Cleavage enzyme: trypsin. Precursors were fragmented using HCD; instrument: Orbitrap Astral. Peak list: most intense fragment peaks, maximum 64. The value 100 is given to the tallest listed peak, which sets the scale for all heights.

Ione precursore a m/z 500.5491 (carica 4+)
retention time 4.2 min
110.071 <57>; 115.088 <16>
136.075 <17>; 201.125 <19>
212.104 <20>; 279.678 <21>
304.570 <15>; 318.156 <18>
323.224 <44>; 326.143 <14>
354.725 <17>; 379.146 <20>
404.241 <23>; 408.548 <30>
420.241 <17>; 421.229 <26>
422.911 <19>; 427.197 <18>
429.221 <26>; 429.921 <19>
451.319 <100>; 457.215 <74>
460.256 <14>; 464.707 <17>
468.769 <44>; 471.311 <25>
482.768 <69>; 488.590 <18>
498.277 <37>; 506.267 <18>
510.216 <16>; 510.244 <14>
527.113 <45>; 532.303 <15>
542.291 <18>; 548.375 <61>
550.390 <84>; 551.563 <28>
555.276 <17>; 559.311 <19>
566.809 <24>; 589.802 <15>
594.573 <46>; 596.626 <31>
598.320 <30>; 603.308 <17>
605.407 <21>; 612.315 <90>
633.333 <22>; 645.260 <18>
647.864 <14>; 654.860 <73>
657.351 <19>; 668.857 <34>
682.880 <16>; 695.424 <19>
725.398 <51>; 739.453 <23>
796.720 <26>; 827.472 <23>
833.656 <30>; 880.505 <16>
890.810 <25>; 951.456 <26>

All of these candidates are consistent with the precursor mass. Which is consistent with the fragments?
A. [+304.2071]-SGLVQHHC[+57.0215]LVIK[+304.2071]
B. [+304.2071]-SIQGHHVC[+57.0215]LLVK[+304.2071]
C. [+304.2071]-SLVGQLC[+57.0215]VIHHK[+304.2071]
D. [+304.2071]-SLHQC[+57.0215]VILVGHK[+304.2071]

[+304.2071]-SIQGHHVC[+57.0215]LLVK[+304.2071], option B.

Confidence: 99%
Fragment matches: 451.32 = y1; 612.32 = b8++; 550.39 = y2; 482.77 = b6++; 110.07 = imm H; 725.40 = b10++; 668.86 = b9++; 408.55 = b8+++; 827.47 = b5; 603.31 = b8-H2O++; 532.30 = b7++